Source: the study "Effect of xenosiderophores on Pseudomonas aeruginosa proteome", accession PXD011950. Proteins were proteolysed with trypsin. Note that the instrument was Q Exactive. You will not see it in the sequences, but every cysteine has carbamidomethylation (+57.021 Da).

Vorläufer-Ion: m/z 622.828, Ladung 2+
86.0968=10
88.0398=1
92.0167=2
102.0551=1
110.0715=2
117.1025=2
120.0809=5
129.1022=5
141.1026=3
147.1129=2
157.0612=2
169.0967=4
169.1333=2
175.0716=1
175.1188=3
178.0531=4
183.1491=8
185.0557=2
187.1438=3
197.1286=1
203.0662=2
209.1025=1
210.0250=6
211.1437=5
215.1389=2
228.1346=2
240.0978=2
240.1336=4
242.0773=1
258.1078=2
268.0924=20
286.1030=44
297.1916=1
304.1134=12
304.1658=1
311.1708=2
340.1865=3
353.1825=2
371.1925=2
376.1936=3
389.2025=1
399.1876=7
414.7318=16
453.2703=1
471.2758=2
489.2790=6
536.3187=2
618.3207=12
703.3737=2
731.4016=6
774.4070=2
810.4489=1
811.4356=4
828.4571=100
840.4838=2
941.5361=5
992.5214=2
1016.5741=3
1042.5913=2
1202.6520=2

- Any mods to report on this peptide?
  None.

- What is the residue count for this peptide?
  Its length is 11 residues.

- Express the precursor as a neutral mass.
  Evaluating 2 × (m/z − 1.00728) gives 1243.641 Da.

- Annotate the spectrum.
  175.12 -> y_1 +R, 376.19 -> y_3 +SN, 489.28 -> y_4 +I, 618.32 -> y_5 +E, 731.40 -> y_6 +I, 828.46 -> y_7 +P, 414.73 -> y_7^2, 941.54 -> y_8 +L, 471.28 -> y_8^2, 1042.59 -> y_9 +T, 203.07 -> b_2 +DS, 304.11 -> b_3 +T, 810.45 -> y_7-H2O, 811.44 -> y_7-NH3, 185.06 -> b_2-H2O, 286.10 -> b_3-H2O, 399.19 -> b_4-H2O, 88.04 -> a_1, 175.07 -> a_2, 183.15 -> int(LP-CO), 187.14 -> int(TL-CO), 197.13 -> int(TL-H2O), 211.14 -> int(LP), 215.14 -> int(TL), 340.19 -> int(PIE), 453.27 -> int(LPIE), 86.10 -> immonium L/I, 102.06 -> immonium E

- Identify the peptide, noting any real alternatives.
  DSTLPIEISNR
Match confidence: secure